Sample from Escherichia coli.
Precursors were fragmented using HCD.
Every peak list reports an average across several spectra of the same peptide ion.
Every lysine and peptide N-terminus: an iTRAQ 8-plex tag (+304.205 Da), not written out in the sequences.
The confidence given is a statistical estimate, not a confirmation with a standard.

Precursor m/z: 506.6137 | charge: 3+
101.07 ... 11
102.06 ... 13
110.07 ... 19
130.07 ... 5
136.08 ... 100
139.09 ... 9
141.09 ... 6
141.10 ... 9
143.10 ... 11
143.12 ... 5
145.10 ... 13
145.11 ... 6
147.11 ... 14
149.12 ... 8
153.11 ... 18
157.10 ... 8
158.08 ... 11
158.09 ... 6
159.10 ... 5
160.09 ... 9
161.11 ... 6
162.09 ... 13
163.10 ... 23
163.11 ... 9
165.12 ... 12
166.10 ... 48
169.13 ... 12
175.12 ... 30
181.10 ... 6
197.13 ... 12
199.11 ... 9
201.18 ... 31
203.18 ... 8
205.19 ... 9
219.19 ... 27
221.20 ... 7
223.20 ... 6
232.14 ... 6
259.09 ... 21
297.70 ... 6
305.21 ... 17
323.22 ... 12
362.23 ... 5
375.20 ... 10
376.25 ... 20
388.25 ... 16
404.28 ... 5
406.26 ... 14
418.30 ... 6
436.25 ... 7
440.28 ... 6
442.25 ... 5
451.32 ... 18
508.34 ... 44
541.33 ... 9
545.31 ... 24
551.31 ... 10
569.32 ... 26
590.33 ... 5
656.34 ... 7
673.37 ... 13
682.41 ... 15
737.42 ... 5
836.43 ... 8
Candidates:
1) TYLYQGIAER (near certain, 99%)
Chemical formula: C62[13C]7H108N17[15N]O20
Cleavages seen: 7 of 9
Source protein: Small heat shock protein IbpA (ibpA, P0C054)
Position in protein: 84-93
Residues whose order the peaks leave open: G6-I7, A8-E9
Ion assignments:
101.07 ... 11 Q immonium
102.06 ... 13 E immonium
110.07 ... 19 ?
130.07 ... 5 ?
136.08 ... 100 Y immonium
139.09 ... 9 ?
141.09 ... 6 ?
141.10 ... 9 ?
143.10 ... 11 ?
143.12 ... 5 ?
145.10 ... 13 ?
145.11 ... 6 ?
147.11 ... 14 ?
149.12 ... 8 ?
153.11 ... 18 ?
157.10 ... 8 ?
158.08 ... 11 ?
158.09 ... 6 y1-NH3
159.10 ... 5 ?
160.09 ... 9 ?
161.11 ... 6 ?
162.09 ... 13 ?
163.10 ... 23 ?
163.11 ... 9 ?
165.12 ... 12 ?
166.10 ... 48 ?
169.13 ... 12 ?
175.12 ... 30 y1
181.10 ... 6 ?
197.13 ... 12 ?
199.11 ... 9 ?
201.18 ... 31 ?
203.18 ... 8 ?
205.19 ... 9 ?
219.19 ... 27 ?
221.20 ... 7 ?
223.20 ... 6 ?
232.14 ... 6 ?
259.09 ... 21 ?
297.70 ... 6 ?
305.21 ... 17 cleaved tag
323.22 ... 12 ?
362.23 ... 5 ?
375.20 ... 10 y3
376.25 ... 20 ?
388.25 ... 16 ?
404.28 ... 5 ?
406.26 ... 14 b1
418.30 ... 6 ?
436.25 ... 7 ?
440.28 ... 6 ?
442.25 ... 5 ?
451.32 ... 18 ?
508.34 ... 44 ?
541.33 ... 9 a2
545.31 ... 24 y5
551.31 ... 10 b2-H2O
569.32 ... 26 b2
590.33 ... 5 ?
656.34 ... 7 y6-NH3
673.37 ... 13 y6
682.41 ... 15 b3
737.42 ... 5 ?
836.43 ... 8 y7